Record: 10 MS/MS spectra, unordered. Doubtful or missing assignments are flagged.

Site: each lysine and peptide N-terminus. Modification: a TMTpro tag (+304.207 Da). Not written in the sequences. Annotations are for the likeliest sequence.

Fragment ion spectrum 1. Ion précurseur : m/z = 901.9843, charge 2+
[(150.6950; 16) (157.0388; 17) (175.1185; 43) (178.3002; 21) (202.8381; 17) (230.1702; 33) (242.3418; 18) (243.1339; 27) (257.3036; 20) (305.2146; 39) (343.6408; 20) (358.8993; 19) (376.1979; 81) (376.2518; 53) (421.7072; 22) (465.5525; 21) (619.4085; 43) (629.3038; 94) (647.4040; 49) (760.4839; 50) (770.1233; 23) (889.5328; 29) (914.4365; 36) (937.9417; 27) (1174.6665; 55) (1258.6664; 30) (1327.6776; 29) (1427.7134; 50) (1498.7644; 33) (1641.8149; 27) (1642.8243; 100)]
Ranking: unknown
Measured neutral mass: 1801.954 Da

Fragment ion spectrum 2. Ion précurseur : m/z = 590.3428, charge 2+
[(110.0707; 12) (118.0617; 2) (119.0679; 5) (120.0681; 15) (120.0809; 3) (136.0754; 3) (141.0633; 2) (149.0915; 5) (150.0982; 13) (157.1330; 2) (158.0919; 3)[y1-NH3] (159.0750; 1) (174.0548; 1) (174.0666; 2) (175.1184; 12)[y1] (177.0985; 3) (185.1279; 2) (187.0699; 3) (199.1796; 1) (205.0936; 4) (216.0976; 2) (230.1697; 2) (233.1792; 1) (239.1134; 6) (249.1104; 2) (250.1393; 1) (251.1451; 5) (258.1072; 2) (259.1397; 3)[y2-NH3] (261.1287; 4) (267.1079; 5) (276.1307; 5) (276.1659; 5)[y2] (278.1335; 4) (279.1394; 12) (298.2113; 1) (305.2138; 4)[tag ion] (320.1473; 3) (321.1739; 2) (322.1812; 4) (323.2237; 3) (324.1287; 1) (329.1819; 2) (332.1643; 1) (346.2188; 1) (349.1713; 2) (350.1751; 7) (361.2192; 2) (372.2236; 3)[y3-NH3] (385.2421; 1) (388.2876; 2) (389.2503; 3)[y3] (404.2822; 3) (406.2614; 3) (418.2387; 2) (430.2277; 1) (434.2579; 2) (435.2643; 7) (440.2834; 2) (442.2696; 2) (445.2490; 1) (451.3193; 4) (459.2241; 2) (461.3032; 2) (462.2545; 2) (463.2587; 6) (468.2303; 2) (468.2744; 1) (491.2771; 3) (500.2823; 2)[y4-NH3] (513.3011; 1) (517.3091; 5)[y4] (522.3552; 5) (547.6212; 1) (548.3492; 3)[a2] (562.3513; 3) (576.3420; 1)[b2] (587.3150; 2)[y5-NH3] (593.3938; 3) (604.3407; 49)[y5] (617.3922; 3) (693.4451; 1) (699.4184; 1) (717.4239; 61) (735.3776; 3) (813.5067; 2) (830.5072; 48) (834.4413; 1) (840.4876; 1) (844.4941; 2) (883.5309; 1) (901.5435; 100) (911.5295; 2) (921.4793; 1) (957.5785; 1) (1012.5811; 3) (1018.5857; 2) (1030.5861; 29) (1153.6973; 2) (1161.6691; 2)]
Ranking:
1. DRSQLTR [75%]
2. other [25%]
Measured neutral mass: 1178.671 Da

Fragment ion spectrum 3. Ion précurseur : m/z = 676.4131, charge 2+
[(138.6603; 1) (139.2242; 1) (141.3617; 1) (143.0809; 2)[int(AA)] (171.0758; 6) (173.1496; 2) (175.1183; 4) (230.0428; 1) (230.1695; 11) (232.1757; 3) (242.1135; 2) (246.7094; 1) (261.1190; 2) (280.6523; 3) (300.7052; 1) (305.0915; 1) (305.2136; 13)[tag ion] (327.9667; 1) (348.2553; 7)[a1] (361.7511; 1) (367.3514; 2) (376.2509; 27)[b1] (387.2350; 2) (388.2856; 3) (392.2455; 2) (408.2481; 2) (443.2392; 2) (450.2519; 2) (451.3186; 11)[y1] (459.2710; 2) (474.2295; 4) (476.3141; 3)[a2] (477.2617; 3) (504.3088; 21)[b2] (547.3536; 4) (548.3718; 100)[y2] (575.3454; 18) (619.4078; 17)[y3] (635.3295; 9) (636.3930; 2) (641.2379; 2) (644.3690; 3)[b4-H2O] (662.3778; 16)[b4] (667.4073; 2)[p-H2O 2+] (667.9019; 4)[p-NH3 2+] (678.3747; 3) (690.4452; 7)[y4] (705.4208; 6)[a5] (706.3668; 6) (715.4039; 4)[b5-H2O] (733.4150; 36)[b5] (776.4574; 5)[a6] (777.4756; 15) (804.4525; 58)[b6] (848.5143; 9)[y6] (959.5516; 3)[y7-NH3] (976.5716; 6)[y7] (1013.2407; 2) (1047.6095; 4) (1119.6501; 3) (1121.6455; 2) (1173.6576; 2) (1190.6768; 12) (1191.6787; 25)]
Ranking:
1. AQSAAAPK [25%]
2. AQASAPAK [15%]
3. AQSAAPAK [10%]
4. other [50%]
Measured neutral mass: 1350.812 Da

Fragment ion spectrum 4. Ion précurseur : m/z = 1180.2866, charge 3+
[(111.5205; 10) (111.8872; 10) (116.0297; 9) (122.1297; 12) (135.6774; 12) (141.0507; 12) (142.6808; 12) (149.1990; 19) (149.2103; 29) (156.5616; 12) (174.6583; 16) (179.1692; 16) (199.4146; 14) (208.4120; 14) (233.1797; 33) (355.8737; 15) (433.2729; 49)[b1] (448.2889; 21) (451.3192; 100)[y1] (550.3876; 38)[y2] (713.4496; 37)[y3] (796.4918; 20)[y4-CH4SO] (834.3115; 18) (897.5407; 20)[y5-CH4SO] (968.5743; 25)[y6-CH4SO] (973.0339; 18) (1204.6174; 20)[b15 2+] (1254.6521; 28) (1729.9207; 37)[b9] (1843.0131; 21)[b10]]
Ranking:
1. QLENSEKYEITYEDGVATM[+15.9949]YVK [90%]
Molecular formula: C139[13C]21H251N29[15N]6O51S | Matched intensity: 53% | Measured neutral mass: 3537.838 Da

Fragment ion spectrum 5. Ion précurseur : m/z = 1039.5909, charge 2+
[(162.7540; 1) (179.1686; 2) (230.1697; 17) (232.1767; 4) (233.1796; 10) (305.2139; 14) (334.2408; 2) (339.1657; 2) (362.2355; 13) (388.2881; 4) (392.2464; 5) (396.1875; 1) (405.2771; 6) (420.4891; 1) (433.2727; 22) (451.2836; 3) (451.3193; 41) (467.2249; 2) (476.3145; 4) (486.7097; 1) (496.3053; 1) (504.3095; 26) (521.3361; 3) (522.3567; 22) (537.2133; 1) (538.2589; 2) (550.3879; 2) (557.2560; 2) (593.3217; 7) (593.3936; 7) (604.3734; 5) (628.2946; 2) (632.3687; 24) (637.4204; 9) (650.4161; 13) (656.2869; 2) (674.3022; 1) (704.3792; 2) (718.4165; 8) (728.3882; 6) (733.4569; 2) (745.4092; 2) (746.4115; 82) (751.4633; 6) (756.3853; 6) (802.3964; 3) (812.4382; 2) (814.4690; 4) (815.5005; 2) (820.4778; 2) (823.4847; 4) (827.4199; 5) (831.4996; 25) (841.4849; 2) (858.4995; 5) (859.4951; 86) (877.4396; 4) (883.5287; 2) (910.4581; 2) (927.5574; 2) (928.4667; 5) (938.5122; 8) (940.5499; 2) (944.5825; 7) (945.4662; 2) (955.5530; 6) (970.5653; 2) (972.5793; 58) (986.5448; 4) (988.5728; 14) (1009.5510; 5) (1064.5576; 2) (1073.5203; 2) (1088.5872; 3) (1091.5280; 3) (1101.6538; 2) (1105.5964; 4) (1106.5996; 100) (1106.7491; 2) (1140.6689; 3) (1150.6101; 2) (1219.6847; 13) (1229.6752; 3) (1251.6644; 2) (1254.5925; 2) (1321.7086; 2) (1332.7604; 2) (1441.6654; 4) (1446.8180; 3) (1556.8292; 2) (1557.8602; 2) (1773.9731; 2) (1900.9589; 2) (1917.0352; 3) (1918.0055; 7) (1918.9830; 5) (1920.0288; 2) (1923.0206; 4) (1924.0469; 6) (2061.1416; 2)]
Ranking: not identified
Measured neutral mass: 2077.167 Da

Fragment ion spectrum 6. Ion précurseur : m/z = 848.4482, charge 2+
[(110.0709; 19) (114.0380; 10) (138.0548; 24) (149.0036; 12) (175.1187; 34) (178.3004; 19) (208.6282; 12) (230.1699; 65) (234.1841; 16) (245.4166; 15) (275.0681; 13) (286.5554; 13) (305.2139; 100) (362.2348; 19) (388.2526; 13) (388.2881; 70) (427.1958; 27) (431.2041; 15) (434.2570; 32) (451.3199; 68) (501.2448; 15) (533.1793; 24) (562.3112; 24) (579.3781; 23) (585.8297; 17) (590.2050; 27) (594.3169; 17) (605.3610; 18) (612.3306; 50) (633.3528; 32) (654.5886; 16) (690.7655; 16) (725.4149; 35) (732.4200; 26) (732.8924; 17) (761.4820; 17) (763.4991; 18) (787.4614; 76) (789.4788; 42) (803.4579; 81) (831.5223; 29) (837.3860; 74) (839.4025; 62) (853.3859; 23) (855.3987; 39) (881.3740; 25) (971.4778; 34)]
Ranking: no reliable match
Measured neutral mass: 1694.882 Da

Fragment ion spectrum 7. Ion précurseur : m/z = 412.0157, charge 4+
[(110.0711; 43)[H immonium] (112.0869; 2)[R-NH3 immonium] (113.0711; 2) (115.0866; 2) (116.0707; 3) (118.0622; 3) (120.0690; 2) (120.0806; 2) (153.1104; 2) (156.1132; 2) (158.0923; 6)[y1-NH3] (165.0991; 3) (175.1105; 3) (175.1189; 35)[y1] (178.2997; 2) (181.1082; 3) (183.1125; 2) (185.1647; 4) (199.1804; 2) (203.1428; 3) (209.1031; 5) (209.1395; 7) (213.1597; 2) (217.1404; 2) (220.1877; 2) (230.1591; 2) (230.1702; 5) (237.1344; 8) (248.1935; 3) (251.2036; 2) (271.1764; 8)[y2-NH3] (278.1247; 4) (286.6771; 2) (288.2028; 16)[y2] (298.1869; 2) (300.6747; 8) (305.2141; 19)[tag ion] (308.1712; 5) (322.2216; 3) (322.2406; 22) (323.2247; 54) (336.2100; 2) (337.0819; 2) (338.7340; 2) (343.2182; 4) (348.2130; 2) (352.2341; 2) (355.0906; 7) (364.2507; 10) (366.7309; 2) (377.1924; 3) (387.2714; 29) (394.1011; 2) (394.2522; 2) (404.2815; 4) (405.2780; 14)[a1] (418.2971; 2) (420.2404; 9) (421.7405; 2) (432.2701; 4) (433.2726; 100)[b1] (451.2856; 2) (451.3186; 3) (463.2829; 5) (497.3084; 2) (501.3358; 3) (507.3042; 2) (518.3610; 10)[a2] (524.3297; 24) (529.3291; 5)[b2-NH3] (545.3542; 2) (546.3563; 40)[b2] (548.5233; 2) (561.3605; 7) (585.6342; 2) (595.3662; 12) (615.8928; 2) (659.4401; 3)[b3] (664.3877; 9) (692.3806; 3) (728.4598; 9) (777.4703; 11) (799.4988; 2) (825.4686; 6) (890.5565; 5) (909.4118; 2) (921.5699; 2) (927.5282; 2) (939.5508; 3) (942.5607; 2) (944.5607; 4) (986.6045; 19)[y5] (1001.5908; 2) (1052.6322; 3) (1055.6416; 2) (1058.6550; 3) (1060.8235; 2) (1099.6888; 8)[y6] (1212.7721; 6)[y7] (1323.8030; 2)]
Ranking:
1. QLLHEKIR [90%]
Molecular formula: C62[13C]14H131N17[15N]4O18 | Matched intensity: 45% | Measured neutral mass: 1644.034 Da

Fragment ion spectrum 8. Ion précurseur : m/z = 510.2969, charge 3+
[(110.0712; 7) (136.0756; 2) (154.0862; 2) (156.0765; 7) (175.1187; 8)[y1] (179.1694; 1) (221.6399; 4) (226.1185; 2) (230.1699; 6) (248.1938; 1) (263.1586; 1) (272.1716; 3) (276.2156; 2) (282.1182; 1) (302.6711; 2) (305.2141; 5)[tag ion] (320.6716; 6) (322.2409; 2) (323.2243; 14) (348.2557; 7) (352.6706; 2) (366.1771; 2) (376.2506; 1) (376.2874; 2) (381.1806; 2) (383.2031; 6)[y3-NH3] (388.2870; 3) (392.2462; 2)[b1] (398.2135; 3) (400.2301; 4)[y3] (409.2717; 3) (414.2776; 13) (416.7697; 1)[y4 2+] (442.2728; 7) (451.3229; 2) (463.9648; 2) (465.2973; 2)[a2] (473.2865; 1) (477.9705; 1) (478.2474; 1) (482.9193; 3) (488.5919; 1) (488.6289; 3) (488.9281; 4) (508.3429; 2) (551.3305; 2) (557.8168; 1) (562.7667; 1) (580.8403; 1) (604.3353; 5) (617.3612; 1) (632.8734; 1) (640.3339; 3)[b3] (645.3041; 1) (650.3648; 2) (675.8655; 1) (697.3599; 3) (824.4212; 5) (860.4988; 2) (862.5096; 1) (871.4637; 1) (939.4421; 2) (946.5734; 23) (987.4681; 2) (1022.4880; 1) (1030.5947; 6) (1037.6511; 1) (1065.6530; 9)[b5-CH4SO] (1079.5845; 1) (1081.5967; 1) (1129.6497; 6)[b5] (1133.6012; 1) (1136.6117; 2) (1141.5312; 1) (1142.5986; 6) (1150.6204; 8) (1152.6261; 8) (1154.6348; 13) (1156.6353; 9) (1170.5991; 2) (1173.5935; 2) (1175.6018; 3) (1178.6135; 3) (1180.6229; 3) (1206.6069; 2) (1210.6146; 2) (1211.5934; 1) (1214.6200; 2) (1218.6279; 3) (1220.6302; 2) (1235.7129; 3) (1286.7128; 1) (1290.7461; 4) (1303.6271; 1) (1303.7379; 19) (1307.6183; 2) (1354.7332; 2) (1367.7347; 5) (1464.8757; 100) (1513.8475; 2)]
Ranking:
1. STM[+15.9949]GKPQR [60%]
2. other [40%]
Measured neutral mass: 1527.869 Da

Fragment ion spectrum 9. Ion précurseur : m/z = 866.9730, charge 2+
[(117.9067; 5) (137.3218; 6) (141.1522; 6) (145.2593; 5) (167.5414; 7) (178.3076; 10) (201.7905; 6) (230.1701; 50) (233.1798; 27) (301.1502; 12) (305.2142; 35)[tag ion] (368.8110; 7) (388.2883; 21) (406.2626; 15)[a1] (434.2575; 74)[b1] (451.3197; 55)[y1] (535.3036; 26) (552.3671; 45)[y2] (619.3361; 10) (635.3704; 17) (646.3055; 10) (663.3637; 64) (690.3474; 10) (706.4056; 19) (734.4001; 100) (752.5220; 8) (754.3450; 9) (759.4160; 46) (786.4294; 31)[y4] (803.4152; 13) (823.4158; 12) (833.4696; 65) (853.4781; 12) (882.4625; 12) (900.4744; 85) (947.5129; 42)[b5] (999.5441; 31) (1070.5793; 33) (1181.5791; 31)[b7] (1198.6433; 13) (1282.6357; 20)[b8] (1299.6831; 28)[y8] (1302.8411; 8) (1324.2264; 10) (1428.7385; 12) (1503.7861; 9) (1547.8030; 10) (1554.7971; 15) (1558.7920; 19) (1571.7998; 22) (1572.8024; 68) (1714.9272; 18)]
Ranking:
1. EDLERM[+15.9949]STK [45%]
2. other [55%]
Measured neutral mass: 1731.931 Da

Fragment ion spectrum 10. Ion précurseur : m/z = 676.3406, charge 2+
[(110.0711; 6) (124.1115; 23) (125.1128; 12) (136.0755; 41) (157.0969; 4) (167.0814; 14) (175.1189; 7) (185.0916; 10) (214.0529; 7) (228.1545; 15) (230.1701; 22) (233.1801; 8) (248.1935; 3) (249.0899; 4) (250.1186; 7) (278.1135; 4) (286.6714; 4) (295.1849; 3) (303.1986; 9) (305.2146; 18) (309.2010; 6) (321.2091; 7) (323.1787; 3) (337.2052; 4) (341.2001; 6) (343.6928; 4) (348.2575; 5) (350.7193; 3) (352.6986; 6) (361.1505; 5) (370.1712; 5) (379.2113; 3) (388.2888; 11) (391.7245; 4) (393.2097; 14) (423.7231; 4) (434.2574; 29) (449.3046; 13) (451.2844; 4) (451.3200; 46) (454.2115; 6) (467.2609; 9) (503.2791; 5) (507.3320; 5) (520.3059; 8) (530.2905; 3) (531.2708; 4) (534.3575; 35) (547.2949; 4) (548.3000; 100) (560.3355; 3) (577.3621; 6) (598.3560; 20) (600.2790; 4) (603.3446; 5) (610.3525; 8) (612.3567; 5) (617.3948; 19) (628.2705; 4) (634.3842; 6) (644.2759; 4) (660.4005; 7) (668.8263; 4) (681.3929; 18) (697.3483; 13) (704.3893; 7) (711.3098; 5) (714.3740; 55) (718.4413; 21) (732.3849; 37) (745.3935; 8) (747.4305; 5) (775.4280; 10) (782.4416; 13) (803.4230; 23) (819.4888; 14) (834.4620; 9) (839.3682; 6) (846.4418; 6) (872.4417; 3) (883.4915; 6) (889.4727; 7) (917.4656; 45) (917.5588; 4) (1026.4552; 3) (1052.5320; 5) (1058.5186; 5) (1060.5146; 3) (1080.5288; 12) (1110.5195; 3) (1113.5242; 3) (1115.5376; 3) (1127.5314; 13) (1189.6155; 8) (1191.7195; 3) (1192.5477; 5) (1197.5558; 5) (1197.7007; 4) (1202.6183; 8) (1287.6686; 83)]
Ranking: unassigned
Measured neutral mass: 1350.667 Da

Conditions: The material is from Mus musculus. The digest was prepared with trypsin. For these measurements the instrument was Orbitrap Fusion Lumos.